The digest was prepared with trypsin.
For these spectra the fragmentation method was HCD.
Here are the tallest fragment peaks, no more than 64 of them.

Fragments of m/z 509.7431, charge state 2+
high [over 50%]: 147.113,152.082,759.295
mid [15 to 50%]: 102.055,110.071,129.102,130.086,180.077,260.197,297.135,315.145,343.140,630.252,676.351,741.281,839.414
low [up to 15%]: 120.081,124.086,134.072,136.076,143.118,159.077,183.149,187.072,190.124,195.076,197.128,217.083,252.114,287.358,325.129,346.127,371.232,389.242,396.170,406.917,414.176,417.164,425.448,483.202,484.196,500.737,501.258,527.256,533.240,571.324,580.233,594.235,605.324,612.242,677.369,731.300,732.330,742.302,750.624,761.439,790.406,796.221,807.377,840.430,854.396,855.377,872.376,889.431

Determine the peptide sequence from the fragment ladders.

Neutral mass 1017.472 Da (precursor m/z 509.7431, 2+).

Reading the y ions from the C-terminus, with water plus a proton (19.018) as the start:
y1 147.113: +128.095 = K
y2 260.197: +113.084 = L/I
y3 389.242: +129.045 = E
y? 676.351: +287.109 = a gap that could be T + W
y? 839.414: +163.063 = Y
MH+ minus the last y ion: 179.06 = H with the terminal +42.01

b ladder (N-terminus first), start = proton (1.007):
b1 180.077: +179.070 = H with the terminal +42.01
b2 343.140: +163.063 = Y
b3 414.176: +71.036 = A
b5 630.252: +216.076 = a gap that could be D + T, or E + S
b6 759.295: +129.043 = E
b7 872.376: +113.081 = L/I
Subtracting water and the last b ion from MH+: 128.09 = K

What the steps support is (+42.01)-HYA{216.076}ELK; they leave the rest open. Mass does not tell L from I, so L stands for either.

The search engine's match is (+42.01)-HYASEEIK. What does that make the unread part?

SE weighs 216.075, for the gap of 216.076.
Calculated mass 1017.477 Da; observed 1017.472 Da.

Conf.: very high
Ions assigned: 147.113 y1, 260.197 y2, 389.242 y3, 676.351 y6, 839.414 y7, 180.077 b1, 343.140 b2, 414.176 b3, 630.252 b5, 759.295 b6, 872.376 b7, 129.102 y1-H2O, 130.086 y1-NH3, 371.232 y3-H2O, 501.258 y4-NH3, 325.129 b2-H2O, 396.170 b3-H2O, 483.202 b4-H2O, 612.242 b5-H2O, 741.281 b6-H2O, 152.082 a1, 315.145 a2, 731.300 a6, 500.737 precursor-H2O++, 159.077 internal AS, 217.083 internal SE, 346.127 internal SEE, 417.164 internal ASEE, 102.055 immonium E, 110.071 immonium H, 136.076 immonium Y